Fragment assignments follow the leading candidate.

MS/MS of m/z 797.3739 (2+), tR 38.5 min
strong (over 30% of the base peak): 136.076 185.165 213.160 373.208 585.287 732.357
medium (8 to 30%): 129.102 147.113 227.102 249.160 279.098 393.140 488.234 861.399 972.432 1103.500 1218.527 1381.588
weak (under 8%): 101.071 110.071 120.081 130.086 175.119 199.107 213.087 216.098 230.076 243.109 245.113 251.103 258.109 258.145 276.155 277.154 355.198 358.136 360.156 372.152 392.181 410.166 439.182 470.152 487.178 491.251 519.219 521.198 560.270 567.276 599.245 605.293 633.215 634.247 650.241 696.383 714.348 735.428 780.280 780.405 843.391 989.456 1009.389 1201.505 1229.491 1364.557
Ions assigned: y3 at 373.208; a2 at 185.165; y5 at 585.287; imm(Y) at 136.076; b2 at 213.160; y6 at 732.357; y11 at 1381.588; y10 at 1218.527; y7 at 861.399; y9 at 1103.500; y1 at 147.113; int. PE at 227.102; int. LY-CO at 249.160; y4 at 488.234; int. YD at 279.098; y8-NH3 at 972.432; y1-H2O at 129.102; int. YDN at 393.140; int. NQ at 243.109; y8 at 989.456; int. DNQE at 487.178; int. PD at 213.087; y5-H2O at 567.276; y3-H2O at 355.198; y7-H2O at 843.391; int. PDPE at 439.182; y2 at 276.155; int. LYD at 392.181; imm(F) at 120.081; int. YDNQ at 521.198; y2-H2O at 258.145; y10-NH3 at 1201.505; int. YD-CO at 251.103; y1-NH3 at 130.086; int. FPD at 360.156; int. NQE at 372.152; int. DNQ at 358.136; int. PE-CO at 199.107; y11-NH3 at 1364.557; int. QE at 258.109; int. DN at 230.076; int. LY at 277.154; y6-H2O at 714.348; int. NQEF at 519.219; imm(Q) at 101.071; b4 at 491.251; b5 at 605.293
Putative peptide: VLYDNQEFPDPEK (confidence 99%)
Chemical formula: C72H104N16O25
Calculated monoisotopic mass: 1592.7359 Da
Precursor error: -1.6 ppm
Backbone bonds with an ion: 11 of 12
Species: Homo sapiens
Neutral mass: 1592.733 Da
Order taken from the database: V1-L2

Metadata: The sample under study is from Homo sapiens. The sample: clinical group: histologically normal; time: adult; material: liver; extract: basic reversed-phase peptide fractionation; method: basic reversed-phase fractionation, LTQ Orbitrap Velos; fraction: 22. The experiment used HCD for fragmentation.